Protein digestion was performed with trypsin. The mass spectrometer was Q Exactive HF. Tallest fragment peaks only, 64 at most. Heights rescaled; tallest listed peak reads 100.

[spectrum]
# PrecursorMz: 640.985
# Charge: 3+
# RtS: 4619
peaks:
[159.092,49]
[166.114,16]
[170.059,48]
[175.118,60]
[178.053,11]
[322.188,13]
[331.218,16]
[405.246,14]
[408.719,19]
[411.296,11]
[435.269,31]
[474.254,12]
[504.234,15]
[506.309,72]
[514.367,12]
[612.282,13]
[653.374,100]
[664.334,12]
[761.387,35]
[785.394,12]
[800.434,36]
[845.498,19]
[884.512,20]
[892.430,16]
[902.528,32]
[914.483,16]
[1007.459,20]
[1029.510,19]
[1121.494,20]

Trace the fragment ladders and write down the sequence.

For the precursor at m/z 640.985 in charge state 3+, the neutral mass is 1919.933 Da.

y ions in order from the C-terminus, measured from water plus a proton (19.018):
y1 175.118: +156.100 = R
y2 322.188: +147.070 = F
y3 435.269: +113.081 = L/I
y4 506.309: +71.040 = A
y5 653.374: +147.065 = F
y6 800.434: +147.060 = F
y7 914.483: +114.049 = N
y8 1029.510: +115.027 = D
Interval from the last y ion to the full peptide (MH+): 891.43 = unidentified residues

b fragments, read from the N-terminus, starting with one proton (1.007):
b? 761.387: +760.380 = unidentified residues
b? 892.430: +131.043 = M
b? 1007.459: +115.029 = D
b? 1121.494: +114.035 = N

These steps get as far as {760.380}MDNFFALFR, leaving the gaps open. L = Leu or Ile.

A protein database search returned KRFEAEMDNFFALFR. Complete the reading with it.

The gap of 760.380 is KRFEAE, calculated 760.387.
Its calculated mass is 1919.935 Da, and the precursor gives 1919.933.

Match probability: 99%
Peaks accounted for: y1 at 175.118, y2 at 322.188, y3 at 435.269, b8^2+ at 504.234, y4 at 506.309, y5 at 653.374, b6 at 761.387, y6 at 800.434, b7 at 892.430, y7 at 914.483, b8 at 1007.459, y8 at 1029.510, b9 at 1121.494